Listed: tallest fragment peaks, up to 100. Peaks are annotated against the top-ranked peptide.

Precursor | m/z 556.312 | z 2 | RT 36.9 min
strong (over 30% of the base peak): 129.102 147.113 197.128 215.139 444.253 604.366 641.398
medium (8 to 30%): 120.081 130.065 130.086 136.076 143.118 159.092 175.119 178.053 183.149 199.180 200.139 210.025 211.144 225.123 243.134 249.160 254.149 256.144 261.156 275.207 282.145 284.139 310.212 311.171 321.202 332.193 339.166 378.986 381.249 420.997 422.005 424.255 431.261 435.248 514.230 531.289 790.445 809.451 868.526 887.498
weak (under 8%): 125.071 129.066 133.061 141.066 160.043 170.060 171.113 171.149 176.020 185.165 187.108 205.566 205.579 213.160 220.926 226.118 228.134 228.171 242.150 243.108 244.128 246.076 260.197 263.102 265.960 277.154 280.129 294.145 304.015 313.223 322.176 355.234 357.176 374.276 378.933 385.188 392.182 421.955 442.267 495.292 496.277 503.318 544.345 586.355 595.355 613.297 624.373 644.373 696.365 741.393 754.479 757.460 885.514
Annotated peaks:
y1 147.11
y2 275.21
y3 374.28
y4 503.32
y5 604.37
y6 790.45
y7 887.50
y7++ 444.25
b2 225.12
b3 322.18
y1-H2O 129.10
y1-NH3 130.09
y5-H2O 586.36
y7-H2O++ 435.25
a2 197.13
int. PWT 385.19
int. PWTE 514.23
int. PWTEV 613.30
int. PWTEVK 741.39
immonium W 159.09
Proposed sequence: [-17.0265]-QIPWTEVKK
P(correct): 0.99
Other contenders: none found
Mods: cyclisation to pyroglutamate on the N-terminus | Formula: C53H82N12O14 | Calculated mass: 1110.6073 Da | Matched intensity: 33% | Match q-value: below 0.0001 | From protein: NACHT, LRR and PYD domains-containing protein 4 (NLRP4, Q96MN2) | Protein's organism: Homo sapiens | Residues whose order the peaks leave open: Q1-I2
Probably mixed in: ELGGIPIVANK [z=2] - b2 243.13, y2 261.16, y3 332.19, b4 357.18, y4 431.26, y5 544.35, y6 641.40, y7 754.48, y9 868.53

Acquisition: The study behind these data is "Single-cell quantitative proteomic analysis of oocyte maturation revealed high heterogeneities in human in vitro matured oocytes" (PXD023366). Biological source: Homo sapiens. Sample details: material: oocyte (single cell); time: metaphase II; treatment: in vitro maturation. Peptides were produced with trypsin as the protease. These are HCD spectra acquired on Q Exactive HF.